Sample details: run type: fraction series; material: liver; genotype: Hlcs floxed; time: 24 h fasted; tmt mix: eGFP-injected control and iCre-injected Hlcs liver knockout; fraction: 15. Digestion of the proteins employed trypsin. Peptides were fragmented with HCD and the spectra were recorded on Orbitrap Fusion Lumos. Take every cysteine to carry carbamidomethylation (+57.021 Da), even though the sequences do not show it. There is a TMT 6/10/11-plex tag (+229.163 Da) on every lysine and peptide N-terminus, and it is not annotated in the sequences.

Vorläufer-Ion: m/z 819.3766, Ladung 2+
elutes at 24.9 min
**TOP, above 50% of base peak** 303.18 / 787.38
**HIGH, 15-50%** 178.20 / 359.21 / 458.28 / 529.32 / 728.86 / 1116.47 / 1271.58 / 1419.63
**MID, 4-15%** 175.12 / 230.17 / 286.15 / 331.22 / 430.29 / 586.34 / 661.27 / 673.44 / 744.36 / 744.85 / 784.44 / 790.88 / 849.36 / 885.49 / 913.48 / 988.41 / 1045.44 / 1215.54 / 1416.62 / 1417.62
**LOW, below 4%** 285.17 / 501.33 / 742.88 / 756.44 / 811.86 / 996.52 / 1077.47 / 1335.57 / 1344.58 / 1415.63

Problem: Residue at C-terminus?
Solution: The residue is arginine (R).

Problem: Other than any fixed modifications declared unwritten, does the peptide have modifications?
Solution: Yes. On the peptide: oxidation on M8.

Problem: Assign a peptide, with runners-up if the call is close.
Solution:
1. EVAGPTEM[+15.9949]CDQR, probability 99%

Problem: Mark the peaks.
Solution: 175.12 = y1; 303.18 = y2; 359.21 = b1; 458.28 = b2; 529.32 = b3; 586.34 = b4; 784.44 = b6; 913.48 = b7; 1335.57 = b10; 285.17 = y2-H2O; 286.15 = y2-NH3; 661.27 = y5-CH4SO; 988.41 = y8-CH4SO; 1045.44 = y9-CH4SO; 1116.47 = y10-CH4SO; 1215.54 = y11-CH4SO; 996.52 = b8-CH4SO; 1271.58 = b10-CH4SO; 331.22 = a1; 430.29 = a2; 501.33 = a3; 756.44 = a6; 885.49 = a7; 787.38 = precursor-CH4SO^2; 230.17 = tag ion

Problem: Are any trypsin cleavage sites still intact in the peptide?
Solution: The peptide contains none.